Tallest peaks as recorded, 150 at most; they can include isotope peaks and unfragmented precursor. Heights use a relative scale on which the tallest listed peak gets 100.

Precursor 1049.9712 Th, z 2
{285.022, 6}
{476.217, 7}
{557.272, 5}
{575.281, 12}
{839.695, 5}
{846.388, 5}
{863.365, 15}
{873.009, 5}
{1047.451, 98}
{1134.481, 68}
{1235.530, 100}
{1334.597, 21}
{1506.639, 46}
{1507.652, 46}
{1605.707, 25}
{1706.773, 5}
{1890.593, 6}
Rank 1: AGTYTVD[+57.0215]VTSPSPENC[+57.0215]TSR
ID confidence: toss-up, 40%
Alternatives: other (toss-up, 60%)
Measured neutral mass: 2097.928 Da
Peak identities: 863.365 is y7, 1047.451 is y9, 1134.481 is y10, 1235.530 is y11, 1334.597 is y12, 1506.639 is y13, 1605.707 is y14, 1706.773 is y15, 476.217 is b5-H2O, 575.281 is b6-H2O, 1507.652 is y13 isotope

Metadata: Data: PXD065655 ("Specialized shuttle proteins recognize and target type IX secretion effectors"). Biological source: Flavobacterium johnsoniae. Sample conditions: strain: CJ1827 (streptomycin-resistant derivative of ATCC 17061); material: cell lysate; medium: Casitone Yeast Extract (CYE); extract: anti-GFP co-immunoprecipitation after DSSO cross-linking. Enzyme used for proteolysis: trypsin. Note that the instrument was Q Exactive Plus. These are deconvoluted peaks, so an ion of higher charge, the precursor included, can appear at its 1+ m/z.